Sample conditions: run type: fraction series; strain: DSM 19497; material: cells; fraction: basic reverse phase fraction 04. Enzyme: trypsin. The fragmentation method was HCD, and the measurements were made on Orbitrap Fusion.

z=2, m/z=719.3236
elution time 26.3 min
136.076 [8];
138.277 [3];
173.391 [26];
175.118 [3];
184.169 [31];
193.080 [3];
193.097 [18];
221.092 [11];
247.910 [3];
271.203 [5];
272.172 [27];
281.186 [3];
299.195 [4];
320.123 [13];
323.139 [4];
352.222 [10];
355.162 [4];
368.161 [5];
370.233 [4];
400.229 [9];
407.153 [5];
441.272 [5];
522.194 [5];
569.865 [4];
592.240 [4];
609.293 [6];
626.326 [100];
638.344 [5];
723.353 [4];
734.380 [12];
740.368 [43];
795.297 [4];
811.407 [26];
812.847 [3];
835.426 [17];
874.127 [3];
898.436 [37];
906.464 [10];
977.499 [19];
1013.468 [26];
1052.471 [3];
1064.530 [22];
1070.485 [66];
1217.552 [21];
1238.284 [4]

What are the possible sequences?
GYFGDSANPEQPR
Match probability: 0.99

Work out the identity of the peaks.
136.076  imm. Y
175.118  y1
193.097  a2
221.092  b2
272.172  y2
320.123  int FGD
355.162  int PEQ
368.161  b3
400.229  y3
407.153  int FGDS
522.194  b5-H2O
626.326  y5
740.368  y6
795.297  b8-NH3
811.407  y7
898.436  y8
1013.468  y9
1052.471  y10-H2O
1070.485  y10
1217.552  y11